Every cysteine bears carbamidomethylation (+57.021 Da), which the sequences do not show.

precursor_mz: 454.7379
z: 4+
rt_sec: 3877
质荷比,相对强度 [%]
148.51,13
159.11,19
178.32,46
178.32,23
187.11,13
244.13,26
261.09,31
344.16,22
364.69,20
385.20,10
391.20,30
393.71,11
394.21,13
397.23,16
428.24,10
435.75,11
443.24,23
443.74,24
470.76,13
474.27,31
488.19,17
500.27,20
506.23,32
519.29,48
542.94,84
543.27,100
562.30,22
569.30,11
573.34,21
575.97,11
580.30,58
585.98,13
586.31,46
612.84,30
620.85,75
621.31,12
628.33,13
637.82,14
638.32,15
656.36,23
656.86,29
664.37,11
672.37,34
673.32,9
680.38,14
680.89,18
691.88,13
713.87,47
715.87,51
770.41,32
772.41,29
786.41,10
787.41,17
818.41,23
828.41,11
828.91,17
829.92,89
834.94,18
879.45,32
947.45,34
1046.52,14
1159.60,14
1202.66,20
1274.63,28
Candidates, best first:
1. MEIDSKPEVLDRLDR (confidence 0.99)
Elemental formula: C76H130N22O27S | Monoisotopic mass: 1814.9196 Da | Precursor error: +1.6 ppm | Explained intensity: 52% | Neutral mass: 1814.922 Da | Residues the ladder does not order: K6-P7
Peak annotations: 261.09 (b2) | 344.16 (b6-NH3(2+)) | 391.20 (c3) | 435.75 (z7(2+)) | 443.24 (y11(3+)) | 500.27 (z8(2+)) | 506.23 (c4) | 519.29 (y13(3+)) | 562.30 (y14(3+)) | 580.30 (c10(2+)) | 612.84 (z10(2+)) | 620.85 (y10(2+)) | 637.82 (c11(2+)) | 638.32 (c11(2+) iso1) | 656.36 (z11(2+)) | 656.86 (z11(2+) iso1) | 664.37 (y11(2+)) | 713.87 (z12(2+)) | 715.87 (c12(2+)) | 770.41 (z13(2+)) | 772.41 (c13(2+)) | 818.41 (c7) | 829.92 (c14(2+)) | 834.94 (z14(2+)) | 947.45 (c8) | 1046.52 (c9) | 1159.60 (c10) | 1274.63 (c11)

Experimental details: Experimental condition: organism: Homo sapiens; method: Orbitrap Fusion Lumos, trypsin digest, EThcD. The peptides result from digestion with trypsin. Acquired with EThcD fragmentation.